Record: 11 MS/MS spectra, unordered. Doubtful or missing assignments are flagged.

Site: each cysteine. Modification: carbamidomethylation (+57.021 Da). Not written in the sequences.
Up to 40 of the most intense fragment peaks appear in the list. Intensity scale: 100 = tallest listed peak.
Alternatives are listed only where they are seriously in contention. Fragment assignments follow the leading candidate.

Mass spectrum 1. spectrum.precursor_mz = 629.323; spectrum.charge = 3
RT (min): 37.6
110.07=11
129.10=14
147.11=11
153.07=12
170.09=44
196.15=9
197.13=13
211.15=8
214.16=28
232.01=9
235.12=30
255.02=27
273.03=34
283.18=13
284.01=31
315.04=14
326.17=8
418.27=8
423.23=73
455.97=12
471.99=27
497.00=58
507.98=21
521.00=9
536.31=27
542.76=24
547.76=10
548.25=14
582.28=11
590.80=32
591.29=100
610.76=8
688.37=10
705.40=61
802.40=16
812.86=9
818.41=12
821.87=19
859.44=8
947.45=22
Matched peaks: 147.11 (y(1) +K) | 418.27 (y(4) +GTI) | 590.80 (y(11)++) | 129.10 (y(1)-H2O) | 582.28 (y(11)-NH3++) | 688.37 (b(6)-H2O) | 110.07 (immonium H)
ID: (ac)-QIPPLDPHENGNNGTIK
Assignment confidence: tentative, 60%
Lower-ranked matches: another sequence or form [tentative, 40%]
Precursor neutral mass: 1884.947 Da

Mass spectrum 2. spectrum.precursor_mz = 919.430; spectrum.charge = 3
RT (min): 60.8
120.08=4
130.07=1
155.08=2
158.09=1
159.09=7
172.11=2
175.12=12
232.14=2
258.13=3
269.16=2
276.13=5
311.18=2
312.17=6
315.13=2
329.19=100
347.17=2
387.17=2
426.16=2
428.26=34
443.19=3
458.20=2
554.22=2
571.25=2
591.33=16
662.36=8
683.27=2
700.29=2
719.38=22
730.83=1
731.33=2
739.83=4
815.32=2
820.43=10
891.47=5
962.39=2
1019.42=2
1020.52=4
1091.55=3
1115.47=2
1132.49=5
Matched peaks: 175.12 (y(1) +R) | 232.14 (y(2) +G) | 329.19 (y(3) +P) | 428.26 (y(4) +V) | 591.33 (y(5) +Y) | 662.36 (y(6) +A) | 719.38 (y(7) +G) | 820.43 (y(8) +T) | 891.47 (y(9) +A) | 1020.52 (y(10) +E) | 1091.55 (y(11) +A) | 315.13 (b(3) +QDA) | 443.19 (b(4) +Q) | 571.25 (b(5) +Q) | 700.29 (b(6) +E) | 815.32 (b(7) +D) | 962.39 (b(8) +F) | 1132.49 (b(10) +GI) | 158.09 (y(1)-NH3) | 311.18 (y(3)-H2O) | 312.17 (y(3)-NH3) | 426.16 (b(4)-NH3) | 554.22 (b(5)-NH3) | 683.27 (b(6)-NH3) | 1115.47 (b(10)-NH3) | 155.08 (PG internal) | 258.13 (AW internal) | 276.13 (FQ internal) | 347.17 (FQA internal) | 387.17 (WAE internal) | 458.20 (AWAE internal) | 120.08 (immonium F) | 159.09 (immonium W)
ID: QDAQQEDFGIFQAWAEATGAYVPGR via the M+1 peak
Assignment confidence: fairly confident, 90%
Lower-ranked matches: nothing close
Protein's organism: Homo sapiens
Precursor neutral mass: 2755.268 Da (M+1 peak)

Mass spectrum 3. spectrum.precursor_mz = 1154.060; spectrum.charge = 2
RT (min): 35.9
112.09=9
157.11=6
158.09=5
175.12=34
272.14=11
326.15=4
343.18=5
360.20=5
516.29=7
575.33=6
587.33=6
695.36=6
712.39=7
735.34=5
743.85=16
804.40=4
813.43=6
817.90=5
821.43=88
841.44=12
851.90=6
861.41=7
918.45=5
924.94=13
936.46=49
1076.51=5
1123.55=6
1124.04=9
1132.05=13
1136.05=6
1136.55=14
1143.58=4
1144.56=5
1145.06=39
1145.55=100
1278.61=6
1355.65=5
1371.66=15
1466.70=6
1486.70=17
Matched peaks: 175.12 (y(1) +R) | 360.20 (y(3) +AN) | 516.29 (y(5) +GV) | 587.33 (y(6) +A) | 821.43 (y(8) +FS) | 936.46 (y(9) +D) | 1278.61 (y(12) +NIN(deam)) | 1466.70 (y(14) +TS) | 575.33 (b(5)) | 712.39 (b(6) +H) | 841.44 (b(7) +E) | 1371.66 (b(12)) | 1486.70 (b(13) +D) | 743.85 (b(13)++) | 924.94 (b(17)++) | 157.11 (y(1)-H2O) | 158.09 (y(1)-NH3) | 272.14 (y(2)-NH3) | 343.18 (y(3)-NH3) | 804.40 (y(8)-NH3) | 918.45 (y(9)-H2O) | 695.36 (b(6)-NH3) | 735.34 (b(13)-NH3++) | 851.90 (b(15)-H2O++) | 1145.06 (prec-H2O++) | 1145.55 (prec-NH3++) | 112.09 (immonium R-NH3)
ID: RLTGFHETSNIN(deam)DFSAGVANR
Assignment confidence: confident, 99%
Lower-ranked matches: nothing close
Protein's organism: Homo sapiens
Precursor neutral mass: 2306.105 Da

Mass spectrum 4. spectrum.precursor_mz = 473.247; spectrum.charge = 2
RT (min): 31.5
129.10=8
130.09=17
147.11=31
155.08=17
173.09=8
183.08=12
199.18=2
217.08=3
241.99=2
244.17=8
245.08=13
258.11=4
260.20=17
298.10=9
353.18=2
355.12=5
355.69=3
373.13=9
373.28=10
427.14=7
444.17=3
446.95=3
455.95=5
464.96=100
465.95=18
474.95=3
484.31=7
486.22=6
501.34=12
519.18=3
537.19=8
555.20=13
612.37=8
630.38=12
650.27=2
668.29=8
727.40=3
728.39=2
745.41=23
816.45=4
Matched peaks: 147.11 (y(1) +K) | 260.20 (y(2) +I) | 373.28 (y(3) +L) | 501.34 (y(4) +Q) | 630.38 (y(5) +E) | 745.41 (y(6) +D) | 129.10 (y(1)-H2O) | 130.09 (y(1)-NH3) | 484.31 (y(4)-NH3) | 612.37 (y(5)-H2O) | 727.40 (y(6)-H2O) | 728.39 (y(6)-NH3) | 183.08 (b(2)-H2O) | 298.10 (b(3)-H2O) | 427.14 (b(4)-H2O) | 555.20 (b(5)-H2O) | 668.29 (b(6)-H2O) | 173.09 (a(2)) | 217.08 (DE-CO internal) | 245.08 (DE internal) | 258.11 (EQ internal) | 355.12 (DEQ-H2O internal) | 373.13 (DEQ internal) | 444.17 (ADEQ internal) | 486.22 (DEQL internal)
ID: EADEQLIK
Assignment confidence: confident, 99%
Lower-ranked matches: nothing close
Protein's organism: Homo sapiens
Precursor neutral mass: 944.479 Da

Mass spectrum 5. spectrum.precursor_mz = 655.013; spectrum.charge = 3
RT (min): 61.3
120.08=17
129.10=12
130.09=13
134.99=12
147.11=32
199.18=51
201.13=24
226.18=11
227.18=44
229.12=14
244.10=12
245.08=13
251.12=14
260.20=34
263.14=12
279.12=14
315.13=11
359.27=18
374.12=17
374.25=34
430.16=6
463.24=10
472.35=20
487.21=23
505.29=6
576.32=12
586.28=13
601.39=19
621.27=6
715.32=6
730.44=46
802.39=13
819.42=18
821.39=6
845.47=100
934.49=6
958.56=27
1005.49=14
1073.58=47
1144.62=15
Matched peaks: 147.11 (y(1) +K) | 260.20 (y(2) +I) | 359.27 (y(3) +V) | 472.35 (y(4) +L) | 601.39 (y(5) +E) | 730.44 (y(6) +E) | 845.47 (y(7) +D) | 958.56 (y(8) +L) | 1073.58 (y(9) +D) | 1144.62 (y(10) +A) | 227.18 (b(2) +LL) | 374.25 (b(3) +F) | 505.29 (b(4) +M) | 576.32 (b(5) +A) | 819.42 (b(7) +NE) | 1005.49 (b(9) +AD) | 129.10 (y(1)-H2O) | 130.09 (y(1)-NH3) | 802.39 (b(7)-NH3) | 199.18 (a(2)) | 201.13 (DL-CO internal) | 229.12 (DL internal) | 244.10 (NE internal) | 245.08 (DE internal) | 251.12 (FM-CO internal) | 279.12 (FM internal) | 315.13 (ANE internal) | 374.12 (DEE internal) | 430.16 (NEAD internal) | 463.24 (LFMA internal) | 487.21 (LDEE internal) | 120.08 (immonium F)
ID: LLFMANEADLDEELVIK
Assignment confidence: confident, 99%
Lower-ranked matches: nothing close
Protein's organism: Homo sapiens
Precursor neutral mass: 1962.017 Da

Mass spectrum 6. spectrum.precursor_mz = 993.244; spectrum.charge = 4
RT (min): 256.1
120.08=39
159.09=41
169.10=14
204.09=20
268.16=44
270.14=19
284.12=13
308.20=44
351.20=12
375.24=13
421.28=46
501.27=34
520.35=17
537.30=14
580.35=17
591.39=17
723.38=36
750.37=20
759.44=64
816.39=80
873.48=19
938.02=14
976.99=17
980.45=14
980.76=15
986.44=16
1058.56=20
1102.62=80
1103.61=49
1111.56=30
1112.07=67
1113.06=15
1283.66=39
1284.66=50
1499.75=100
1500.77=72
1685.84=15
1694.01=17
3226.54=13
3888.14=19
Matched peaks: 375.24 (y(3) +SIR) | 759.44 (y(7)) | 873.48 (y(8) +N) | 501.27 (y(9)++ +Q) | 1058.56 (y(10) +G) | 1499.75 (y(14)) | 750.37 (y(14)++) | 1685.84 (y(15) +W) | 976.99 (y(18)++ +PVA) | 1111.56 (y(21)++ +PAT) | 268.16 (VPA internal) | 270.14 (PAT internal) | 537.30 (PATPVA internal) | 120.08 (immonium F) | 159.09 (immonium W) | 1112.07 (y(21)++ 13C)
ID: LFATEATSDWLN(deam)ANNVPATPVAWPSQEGQNPSLSSIR
Assignment confidence: doubtful, 25%
Lower-ranked matches: LFATEATSDWLNAN(deam)NVPATPVAWPSQEGQNPSLSSIR [doubtful, 25%]; LFATEATSDWLNANN(deam)VPATPVAWPSQEGQNPSLSSIR [doubtful, 20%]; LFATEATSDWLNANNVPATPVAWPSQEGQNPSLSSIR via the M+1 peak [doubtful, 15%]
Protein's organism: Homo sapiens
Precursor neutral mass: 3968.947 Da

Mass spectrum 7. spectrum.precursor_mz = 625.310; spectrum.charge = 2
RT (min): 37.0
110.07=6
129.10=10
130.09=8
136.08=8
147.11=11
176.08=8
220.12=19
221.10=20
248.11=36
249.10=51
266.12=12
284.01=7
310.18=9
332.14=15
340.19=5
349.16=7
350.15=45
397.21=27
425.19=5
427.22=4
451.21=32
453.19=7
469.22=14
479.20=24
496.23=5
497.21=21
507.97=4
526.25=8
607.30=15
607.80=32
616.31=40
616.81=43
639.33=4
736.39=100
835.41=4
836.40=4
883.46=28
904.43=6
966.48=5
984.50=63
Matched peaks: 147.11 (y(1) +K) | 310.18 (y(2) +Y) | 397.21 (y(3) +S) | 526.25 (y(4) +E) | 639.33 (y(5) +L) | 736.39 (y(6) +P) | 883.46 (y(7) +F) | 984.50 (y(8) +T) | 266.12 (b(2) +QH) | 129.10 (y(1)-H2O) | 130.09 (y(1)-NH3) | 248.11 (b(2)-H2O) | 249.10 (b(2)-NH3) | 349.16 (b(3)-H2O) | 350.15 (b(3)-NH3) | 496.23 (b(4)-H2O) | 497.21 (b(4)-NH3) | 835.41 (b(7)-H2O) | 616.31 (prec-H2O++) | 616.81 (prec-NH3++) | 340.19 (PLE internal) | 110.07 (immonium H) | 136.08 (immonium Y)
ID: QHTFPLESYK
Assignment confidence: fairly confident, 90%
Lower-ranked matches: nothing close
Protein's organism: Homo sapiens
Precursor neutral mass: 1248.605 Da

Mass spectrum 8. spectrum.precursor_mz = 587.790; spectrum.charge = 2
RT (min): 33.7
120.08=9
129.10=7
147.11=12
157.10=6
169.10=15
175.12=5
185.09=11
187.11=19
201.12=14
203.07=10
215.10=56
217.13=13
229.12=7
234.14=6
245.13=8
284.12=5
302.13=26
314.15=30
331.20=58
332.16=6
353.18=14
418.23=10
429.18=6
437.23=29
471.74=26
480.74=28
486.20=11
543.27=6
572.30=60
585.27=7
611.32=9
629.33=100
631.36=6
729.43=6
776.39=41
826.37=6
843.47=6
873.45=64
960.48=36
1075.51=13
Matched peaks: 147.11 (y(1) +K) | 234.14 (y(2) +S) | 331.20 (y(3) +P) | 418.23 (y(4) +S) | 572.30 (y(6) +PG) | 629.33 (y(7) +G) | 776.39 (y(8) +F) | 873.45 (y(9) +P) | 437.23 (y(9)++) | 960.48 (y(10) +S) | 480.74 (y(10)++) | 1075.51 (y(11) +D) | 215.10 (b(2) +VD) | 302.13 (b(3) +S) | 129.10 (y(1)-H2O) | 611.32 (y(7)-H2O) | 471.74 (y(10)-H2O++) | 284.12 (b(3)-H2O) | 585.27 (b(6)-H2O) | 826.37 (b(9)-H2O) | 187.11 (a(2)) | 157.10 (SP-CO internal) | 185.09 (SP internal) | 203.07 (DS internal) | 217.13 (PF-CO internal) | 245.13 (PF internal) | 314.15 (SPF-H2O internal) | 332.16 (SPF internal) | 120.08 (immonium F)
ID: VDSPFGPGSPSK
Assignment confidence: confident, 99%
Lower-ranked matches: nothing close
Protein's organism: Homo sapiens
Precursor neutral mass: 1173.565 Da

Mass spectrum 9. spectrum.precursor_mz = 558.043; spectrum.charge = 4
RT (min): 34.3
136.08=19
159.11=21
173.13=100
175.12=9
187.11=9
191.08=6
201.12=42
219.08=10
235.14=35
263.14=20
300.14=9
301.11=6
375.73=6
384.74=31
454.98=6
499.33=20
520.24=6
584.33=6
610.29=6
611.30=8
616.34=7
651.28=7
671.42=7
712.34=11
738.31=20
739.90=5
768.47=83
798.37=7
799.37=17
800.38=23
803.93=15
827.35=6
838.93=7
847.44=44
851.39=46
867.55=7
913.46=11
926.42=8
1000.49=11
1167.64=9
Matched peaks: 175.12 (y(1) +R) | 499.33 (y(4) +PVK) | 671.42 (y(6) +AT) | 768.47 (y(7) +P) | 384.74 (y(7)++) | 867.55 (y(8) +V) | 1167.64 (y(11) +NGE) | 584.33 (y(11)++) | 201.12 (b(2) +SL) | 375.73 (y(7)-H2O++) | 739.90 (y(14)-H2O++) | 803.93 (y(16)-H2O++) | 847.44 (y(17)-H2O++) | 173.13 (a(2)) | 159.11 (SV-CO internal) | 187.11 (SV internal) | 191.08 (MS-CO internal) | 219.08 (MS internal) | 301.11 (NGE internal)
ID: SLMSVSGAETVNGEVPATPVKR
Assignment confidence: fairly confident, 90%
Lower-ranked matches: nothing close
Protein's organism: Homo sapiens
Precursor neutral mass: 2228.143 Da

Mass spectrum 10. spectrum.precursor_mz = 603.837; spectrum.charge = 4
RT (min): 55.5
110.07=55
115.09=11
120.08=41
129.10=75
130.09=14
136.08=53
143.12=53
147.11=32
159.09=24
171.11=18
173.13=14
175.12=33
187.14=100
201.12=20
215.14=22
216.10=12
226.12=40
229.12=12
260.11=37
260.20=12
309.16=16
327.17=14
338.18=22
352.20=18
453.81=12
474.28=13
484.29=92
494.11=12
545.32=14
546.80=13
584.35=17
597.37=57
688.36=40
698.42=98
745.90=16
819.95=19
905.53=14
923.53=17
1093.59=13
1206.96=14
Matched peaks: 147.11 (y(1) +K) | 260.20 (y(2) +L) | 484.29 (y(4) +SH) | 597.37 (y(5) +L) | 698.42 (y(6) +T) | 923.53 (y(8) +PQ) | 215.14 (b(2) +TL) | 352.20 (b(3) +H) | 688.36 (b(12)++) | 129.10 (y(1)-H2O) | 130.09 (y(1)-NH3) | 905.53 (y(8)-H2O) | 187.14 (a(2)) | 173.13 (LS-CO internal) | 201.12 (LS internal) | 226.12 (PQ internal) | 309.16 (PQT-H2O internal) | 327.17 (PQT internal) | 338.18 (LSH internal) | 110.07 (immonium H) | 159.09 (immonium W)
ID: TLHTTASNWLHLIPQTLSHLK via the M+1 peak
Assignment confidence: fairly confident, 90%
Lower-ranked matches: nothing close
Protein's organism: Homo sapiens
Precursor neutral mass: 2411.319 Da (M+1 peak)

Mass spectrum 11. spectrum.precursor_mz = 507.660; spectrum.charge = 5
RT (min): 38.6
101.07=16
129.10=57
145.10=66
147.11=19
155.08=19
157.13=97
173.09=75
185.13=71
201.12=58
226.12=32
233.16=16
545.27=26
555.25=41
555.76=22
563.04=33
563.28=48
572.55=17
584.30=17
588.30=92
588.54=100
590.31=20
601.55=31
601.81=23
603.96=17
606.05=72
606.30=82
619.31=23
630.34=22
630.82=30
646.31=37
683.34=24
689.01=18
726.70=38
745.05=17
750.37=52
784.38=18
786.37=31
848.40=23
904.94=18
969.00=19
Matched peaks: 147.11 (y(1) +K) | 555.25 (y(10)++) | 646.31 (y(17)+++) | 726.70 (y(19)+++ +LQ) | 750.37 (y(20)+++ +A) | 185.13 (b(2) +LA) | 129.10 (y(1)-H2O) | 157.13 (a(2)) | 101.07 (immonium Q)
ID: LATALQKLEEAEKAADESERGM(ox)K
Assignment confidence: fairly confident, 90%
Lower-ranked matches: nothing close
Precursor neutral mass: 2533.264 Da

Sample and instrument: Taxonomy: Homo sapiens. The proteins had been digested by trypsin. Fragmentation mode: HCD.